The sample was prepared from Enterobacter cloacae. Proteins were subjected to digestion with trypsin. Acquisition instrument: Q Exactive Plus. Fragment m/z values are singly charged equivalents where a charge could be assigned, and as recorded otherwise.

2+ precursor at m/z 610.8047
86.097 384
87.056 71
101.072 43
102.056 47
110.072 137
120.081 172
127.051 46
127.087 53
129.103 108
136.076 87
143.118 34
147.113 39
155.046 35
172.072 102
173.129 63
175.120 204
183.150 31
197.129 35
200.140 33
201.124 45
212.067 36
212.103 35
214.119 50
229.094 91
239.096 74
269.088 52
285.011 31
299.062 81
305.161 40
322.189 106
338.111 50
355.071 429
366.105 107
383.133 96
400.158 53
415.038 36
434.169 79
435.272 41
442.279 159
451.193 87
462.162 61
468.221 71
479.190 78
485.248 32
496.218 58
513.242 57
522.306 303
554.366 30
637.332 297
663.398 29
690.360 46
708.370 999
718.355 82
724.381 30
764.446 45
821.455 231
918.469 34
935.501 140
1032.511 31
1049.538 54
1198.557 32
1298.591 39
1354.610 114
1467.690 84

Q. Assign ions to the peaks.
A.
y6: 708.370
L/I immonium: 86.097
y4: 522.306
y5: 637.332
y7: 821.455
y1: 175.120
F immonium: 120.081
y8: 935.501
y2: 322.189
b2: 172.072
b4-NH3: 383.133
int. NN: 229.094
N immonium: 87.056
int. SI-CO: 173.129
b5-NH3: 496.218
b5: 513.242
y9: 1049.538
b4: 400.158
b3-NH3: 269.088
y6-H2O: 690.360
int. SI: 201.124
y3: 435.272
y2-NH3: 305.161
b2-NH3: 155.046
y8-NH3: 918.469
a5: 485.248
y9-NH3: 1032.511

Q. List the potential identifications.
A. GNNNIADSIFR
Match probability: 0.99
Runners-up: none found

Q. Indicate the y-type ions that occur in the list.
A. y1, y2, y3, y4, y5, y6, y7, y8 and y9.

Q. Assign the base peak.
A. At m/z 708.370: y6, corresponding to the last 6 residues (ADSIFR), charge 1+.

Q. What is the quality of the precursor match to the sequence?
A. The error is +0.2 ppm relative to the theoretical m/z of 610.8046.

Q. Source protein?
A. L-cysteine desulfhydrase Cds1 (cds1, A0A330G8V5), residues 160 to 170; number of other genes with the same peptide: 2.